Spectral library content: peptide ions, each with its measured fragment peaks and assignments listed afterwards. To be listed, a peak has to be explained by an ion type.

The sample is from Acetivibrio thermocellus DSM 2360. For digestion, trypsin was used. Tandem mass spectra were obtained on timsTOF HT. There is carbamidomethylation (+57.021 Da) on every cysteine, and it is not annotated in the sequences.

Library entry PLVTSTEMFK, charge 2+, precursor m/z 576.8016
(211.145 29) [b2]|(310.211 21) [b3]|(419.177 17) [internal-TSTE]|(425.224 15) [y3]|
(471.733 14) [y8^2+]|(554.263 19) [y4]|(655.309 17) [y5]|(710.374 15) [b7-H2O]|
(742.345 36) [y6]|(843.391 82) [y7]|(942.457 100) [y8]|(1055.548 31) [y9]
Chance of being right: 99%

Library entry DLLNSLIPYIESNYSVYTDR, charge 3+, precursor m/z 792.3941
(315.167 18) [internal-LNS]|(391.195 23) [y3]|(428.250 29) [a4]|(456.244 23) [b4]|
(503.250 39) [internal-PYIE]|(525.266 12) [b5-H2O]|(543.276 39) [b5]|(552.752 17) [y9^2+]|
(554.260 57) [y4]|(590.286 12) [internal-PYIES]|(628.369 17) [a6]|(638.350 49) [b6-H2O]|
(639.332 27) [b6-NH3]|(653.327 49) [y5]|(656.361 68) [b6]|(740.357 100) [y6]|
(741.448 12) [a7]|(751.425 26) [b7-H2O]|(752.423 49) [b7-NH3]|(769.445 99) [b7]|
(795.364 23) [y13-NH3^2+]|(803.875 87) [y13^2+]|(860.417 19) [y14^2+]|(860.921 27) [y14^2+ iso1]|
(903.420 33) [y7]|(904.422 36) [y7 iso1]|(1017.456 21) [y8]|(1029.554 13) [b9]|
(1030.567 17) [b9 iso1]|(1104.501 26) [y9]|(1233.543 14) [y10]
Chance of being right: 99%

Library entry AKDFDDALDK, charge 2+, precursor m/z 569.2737
(244.130 10) [y2-H2O]|(297.156 14) [b3-H2O]|(375.219 10) [y3]|(525.237 15) [y9-NH3^2+]|
(560.245 15) [b5-NH3]|(560.767 12) [prec-NH3^2+]|(577.265 8) [b5]|(676.320 17) [y6]|
(823.385 24) [y7]|(938.407 100) [y8]|(991.429 15) [b9]
Chance of being right: 99%